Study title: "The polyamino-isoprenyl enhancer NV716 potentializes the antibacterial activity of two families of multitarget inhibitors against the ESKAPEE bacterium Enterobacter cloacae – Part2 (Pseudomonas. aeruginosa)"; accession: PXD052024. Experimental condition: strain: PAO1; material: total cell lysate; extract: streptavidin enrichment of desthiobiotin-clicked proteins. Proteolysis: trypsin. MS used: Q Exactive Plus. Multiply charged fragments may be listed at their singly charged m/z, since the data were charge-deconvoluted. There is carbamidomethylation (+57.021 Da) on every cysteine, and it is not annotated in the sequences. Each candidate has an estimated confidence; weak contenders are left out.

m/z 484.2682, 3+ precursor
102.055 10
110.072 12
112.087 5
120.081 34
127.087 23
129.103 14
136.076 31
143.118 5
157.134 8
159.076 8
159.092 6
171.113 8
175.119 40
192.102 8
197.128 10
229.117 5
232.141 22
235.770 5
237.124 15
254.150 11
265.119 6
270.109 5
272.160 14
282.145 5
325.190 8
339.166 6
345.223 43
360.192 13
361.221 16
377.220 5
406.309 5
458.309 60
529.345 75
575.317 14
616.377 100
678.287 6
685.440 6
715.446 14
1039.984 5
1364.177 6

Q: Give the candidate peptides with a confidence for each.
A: YTLAGTEVSALLGR
Estimated confidence: 0.99

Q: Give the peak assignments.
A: 175.12 is y1 +R, 232.14 is y2 +G, 345.22 is y3 +L, 458.31 is y4 +L, 529.35 is y5 +A, 616.38 is y6 +S, 715.45 is y7 +V, 265.12 is b2 +YT, 360.19 is b3-18, 237.12 is a2, 143.12 is internal-LG-28, 159.08 is internal-GT, 171.11 is internal-LG, 229.12 is internal-EV, 254.15 is internal-SAL-18, 272.16 is internal-SAL, 102.06 is imm(E), 112.09 is imm(R-17), 136.08 is imm(Y)